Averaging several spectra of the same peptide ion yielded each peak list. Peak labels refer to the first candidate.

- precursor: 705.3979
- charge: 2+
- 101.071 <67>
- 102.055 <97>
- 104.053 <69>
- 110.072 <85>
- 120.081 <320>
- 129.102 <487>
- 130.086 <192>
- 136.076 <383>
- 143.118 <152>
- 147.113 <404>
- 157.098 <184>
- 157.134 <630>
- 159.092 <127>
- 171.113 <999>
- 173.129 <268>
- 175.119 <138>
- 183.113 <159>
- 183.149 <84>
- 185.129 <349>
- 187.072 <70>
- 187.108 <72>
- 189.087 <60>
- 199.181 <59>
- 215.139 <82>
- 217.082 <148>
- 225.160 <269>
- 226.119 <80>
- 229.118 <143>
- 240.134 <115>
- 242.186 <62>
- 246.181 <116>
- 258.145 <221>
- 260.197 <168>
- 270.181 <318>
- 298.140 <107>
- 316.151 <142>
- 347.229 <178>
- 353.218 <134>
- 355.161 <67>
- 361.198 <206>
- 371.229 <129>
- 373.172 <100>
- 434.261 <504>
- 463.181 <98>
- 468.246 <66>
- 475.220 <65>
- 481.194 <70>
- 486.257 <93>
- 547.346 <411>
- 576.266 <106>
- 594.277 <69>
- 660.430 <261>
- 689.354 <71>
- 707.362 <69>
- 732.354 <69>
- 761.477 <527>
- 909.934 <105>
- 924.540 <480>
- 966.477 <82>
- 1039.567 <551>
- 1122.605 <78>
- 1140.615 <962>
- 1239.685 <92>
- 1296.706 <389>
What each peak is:
147.11: y1
246.18: y2
347.23: y3
434.26: y4
547.35: y5
660.43: y6
761.48: y7
924.54: y8
1039.57: y9
1140.62: y10
1239.69: y11
1296.71: y12
171.11: b2
270.18: b3
371.23: b4
486.26: b5
129.10: y1-18
130.09: y1-17
1122.61: y10-18
353.22: b4-18
468.25: b5-18
732.35: b7-18
143.12: a2
242.19: a3
157.10: int GV
189.09: int ST
215.14: int TI
217.08: int TD
240.13: int GVT-18
258.15: int GVT
298.14: int VTD-18
316.15: int VTD
373.17: int GVTD
481.19: int TDYT
136.08: imm(Y)
First choice: IGVTDYTILSTVK [99%]
Formula: C64H108N14O21
Share of listed intensity explained: 69%
Residues whose order the peaks leave open: none

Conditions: The sample analysed here came from Escherichia coli. The data were collected using HCD fragmentation.